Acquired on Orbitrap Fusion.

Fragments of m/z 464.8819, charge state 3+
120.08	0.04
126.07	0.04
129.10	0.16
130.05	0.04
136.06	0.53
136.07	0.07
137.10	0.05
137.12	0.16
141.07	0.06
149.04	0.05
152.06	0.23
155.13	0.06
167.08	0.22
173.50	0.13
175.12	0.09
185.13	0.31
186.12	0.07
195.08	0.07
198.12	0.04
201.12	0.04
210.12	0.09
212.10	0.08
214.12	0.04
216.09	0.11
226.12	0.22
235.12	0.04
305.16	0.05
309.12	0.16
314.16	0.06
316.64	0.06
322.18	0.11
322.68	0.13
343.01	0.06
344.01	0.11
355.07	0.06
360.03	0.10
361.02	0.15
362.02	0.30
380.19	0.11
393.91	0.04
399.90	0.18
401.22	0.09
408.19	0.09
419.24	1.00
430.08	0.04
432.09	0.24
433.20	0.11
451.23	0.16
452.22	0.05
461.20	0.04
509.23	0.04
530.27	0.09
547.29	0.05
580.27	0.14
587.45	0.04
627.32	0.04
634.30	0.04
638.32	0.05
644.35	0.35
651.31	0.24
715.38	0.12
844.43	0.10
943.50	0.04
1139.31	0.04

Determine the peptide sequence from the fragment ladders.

Precursor: m/z 464.8819; charge: 3+; neutral mass: 1391.624 Da.

y series, read from the C-terminus, beginning at water plus a proton (19.018):
y1 185.13: +166.11 = R(+10.01)
y2 322.18: +137.05 = H
y3 419.24: +97.06 = P
y4 547.29: +128.05 = Q
y5 644.35: +97.06 = P
y6 715.38: +71.03 = A
y7 844.43: +129.05 = E
y8 943.50: +99.07 = V
MH+ exceeds the last y ion by 449.13, corresponding to a gap, left open

Result: <gap 449.13>VEAPQPHR[Label:13C(6)15N(4)], incomplete where a mass is shown.

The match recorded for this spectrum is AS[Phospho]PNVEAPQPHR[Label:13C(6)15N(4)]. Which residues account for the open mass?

- AS[Phospho]PN: calculated 449.131, observed 449.13
The whole peptide comes to 1391.622 Da, against 1391.624 measured.

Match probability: 0.99
Peak labels: 141.07 = b2-H3PO4, 185.13 = y1, 210.12 = y3++, 305.16 = y2-NH3, 314.16 = y5-NH3++, 322.18 = y2, 322.68 = y5++, 419.24 = y3, 451.23 = b5-H3PO4, 530.27 = y4-NH3, 547.29 = y4, 580.27 = b6-H3PO4, 627.32 = y5-NH3, 644.35 = y5, 651.31 = b7-H3PO4, 715.38 = y6, 844.43 = y7, 943.50 = y8